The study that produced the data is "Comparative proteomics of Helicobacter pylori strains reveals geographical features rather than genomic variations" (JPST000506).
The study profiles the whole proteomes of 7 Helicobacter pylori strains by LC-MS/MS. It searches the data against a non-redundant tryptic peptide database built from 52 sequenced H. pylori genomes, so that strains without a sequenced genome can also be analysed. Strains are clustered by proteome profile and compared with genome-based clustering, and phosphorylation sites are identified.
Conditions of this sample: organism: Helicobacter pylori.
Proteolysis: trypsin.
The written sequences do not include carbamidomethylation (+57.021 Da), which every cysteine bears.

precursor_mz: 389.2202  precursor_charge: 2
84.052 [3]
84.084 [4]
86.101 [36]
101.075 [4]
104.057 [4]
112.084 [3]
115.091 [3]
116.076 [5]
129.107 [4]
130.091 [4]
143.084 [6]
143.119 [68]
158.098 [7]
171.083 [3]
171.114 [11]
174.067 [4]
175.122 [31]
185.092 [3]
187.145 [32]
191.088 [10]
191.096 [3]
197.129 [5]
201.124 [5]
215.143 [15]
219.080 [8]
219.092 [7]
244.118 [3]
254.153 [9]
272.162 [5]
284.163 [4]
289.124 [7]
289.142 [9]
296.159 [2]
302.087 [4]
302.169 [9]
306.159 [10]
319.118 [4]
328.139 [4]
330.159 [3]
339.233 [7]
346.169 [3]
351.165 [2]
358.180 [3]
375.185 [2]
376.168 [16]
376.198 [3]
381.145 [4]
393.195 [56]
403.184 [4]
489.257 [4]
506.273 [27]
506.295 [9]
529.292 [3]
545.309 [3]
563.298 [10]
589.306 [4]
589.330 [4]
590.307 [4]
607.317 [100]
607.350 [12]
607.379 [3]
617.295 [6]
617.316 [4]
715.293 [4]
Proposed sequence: GITLSMR (prob. 0.98)
PTMs: none; Cleavages seen: 4 of 6; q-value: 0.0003; Protein match: Aspartyl/glutamyl-tRNA(Asn/Gln) amidotransferase subunit B (gatB, O25372); Organism: Helicobacter pylori; Measured neutral mass: 776.426 Da
Assignments:
y5+	607.317
a2+	143.119
y3+	393.195
y4+	506.273
y3-NH3+	376.168
b2+	171.114
y2+	306.159
b3-H2O+	254.153
int(SM)	219.080
b3+	272.162
int(LS)	201.124
y4-NH3+	489.257
y5-H2O+	589.306
y5-NH3+	590.307
y3-H2O+	375.185